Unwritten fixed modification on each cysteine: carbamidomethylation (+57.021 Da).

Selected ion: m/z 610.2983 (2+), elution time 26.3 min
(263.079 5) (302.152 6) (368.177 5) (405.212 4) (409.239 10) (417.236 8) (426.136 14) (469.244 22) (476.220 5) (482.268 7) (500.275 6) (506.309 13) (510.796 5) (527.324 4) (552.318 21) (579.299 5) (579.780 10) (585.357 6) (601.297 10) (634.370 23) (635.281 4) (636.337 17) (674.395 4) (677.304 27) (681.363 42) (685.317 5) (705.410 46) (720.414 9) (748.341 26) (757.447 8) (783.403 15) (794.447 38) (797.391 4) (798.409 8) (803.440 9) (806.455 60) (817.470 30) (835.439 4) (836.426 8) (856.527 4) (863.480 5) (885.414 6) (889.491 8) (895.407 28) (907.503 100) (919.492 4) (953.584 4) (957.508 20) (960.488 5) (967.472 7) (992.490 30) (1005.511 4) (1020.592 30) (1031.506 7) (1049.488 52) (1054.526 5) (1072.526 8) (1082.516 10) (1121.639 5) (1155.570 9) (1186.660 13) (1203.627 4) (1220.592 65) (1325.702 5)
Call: M(ox)DYIEYTLR [very likely]
PTMs: oxidation on M1 | Monoisotopic mass: 1218.5591 Da | Precursor mass error: +18.8 ppm | Matched intensity: 14% | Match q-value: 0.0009 | Neutral mass: 1218.582 Da | Residues whose order the peaks leave open: M1-D2, Y6-R9
Assigned peaks: 426.14 = b3 | 552.32 = y4 | 681.36 = y5 | 794.45 = y6 | 957.51 = y7 | 1054.53 = y8-H2O

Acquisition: Taxonomy: Phytophthora nicotianae. Sample conditions: material: zoospore flagella membrane fraction; time: zoospore stage; medium: V8 liquid medium, then 2% water agar for 7 days, zoospores released in water; extract: membrane-enriched (Mem-PER), SDS-PAGE gel band in-gel tryptic digest. Digestion of the proteins employed trypsin. Measurements were performed with timsTOF Pro as the instrument.